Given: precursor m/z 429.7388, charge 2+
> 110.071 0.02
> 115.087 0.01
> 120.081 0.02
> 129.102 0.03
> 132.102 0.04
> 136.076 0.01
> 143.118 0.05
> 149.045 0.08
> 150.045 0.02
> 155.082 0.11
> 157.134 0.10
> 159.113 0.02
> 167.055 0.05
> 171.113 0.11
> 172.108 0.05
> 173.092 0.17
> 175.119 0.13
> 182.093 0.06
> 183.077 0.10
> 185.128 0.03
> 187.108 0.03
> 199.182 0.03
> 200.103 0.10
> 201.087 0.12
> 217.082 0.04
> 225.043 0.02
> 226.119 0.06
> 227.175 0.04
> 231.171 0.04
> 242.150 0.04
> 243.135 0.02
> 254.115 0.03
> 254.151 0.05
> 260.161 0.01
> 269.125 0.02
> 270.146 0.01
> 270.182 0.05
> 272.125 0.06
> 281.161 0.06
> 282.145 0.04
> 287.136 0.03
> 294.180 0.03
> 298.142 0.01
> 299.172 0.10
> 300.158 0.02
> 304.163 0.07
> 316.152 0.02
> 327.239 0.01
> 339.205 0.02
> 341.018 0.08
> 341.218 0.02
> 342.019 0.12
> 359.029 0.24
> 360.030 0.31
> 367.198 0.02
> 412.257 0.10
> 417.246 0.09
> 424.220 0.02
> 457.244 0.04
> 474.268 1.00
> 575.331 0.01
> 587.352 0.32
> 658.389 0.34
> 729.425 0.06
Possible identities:
#1 EAALGLER (0.99)
PTMs: none | Elemental formula: C36H63N11O13 | Theoretical neutral mass: 857.4607 Da | Explained intensity: 59% | Bond coverage: 7 of 7 | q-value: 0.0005 | Peptide ends: one end was not made by the enzyme | Residues the ladder does not order: none
Ion assignments: 143.118 int. LG-CO; 157.134 int. AL-CO; 171.113 int. LG; 173.092 a(2); 175.119 y(1); 183.077 b(2)-H2O; 185.128 int. AL; 201.087 b(2); 242.150 int. ALG; 243.135 int. LE; 254.115 b(3)-H2O; 272.125 b(3); 282.145 int. GLE-H2O; 287.136 y(2)-NH3; 294.180 y(5)^2+; 300.158 int. GLE; 304.163 y(2); 367.198 b(4)-H2O; 417.246 y(3); 424.220 b(5)-H2O; 457.244 y(4)-NH3; 474.268 y(4); 587.352 y(5); 658.389 y(6); 729.425 y(7)

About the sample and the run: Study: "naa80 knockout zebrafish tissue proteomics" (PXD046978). The sample was sourced from Danio rerio. Sample conditions: material: gut; genotype: wild type. Digest: trypsin. Acquisition: HCD on Orbitrap Exploris 480.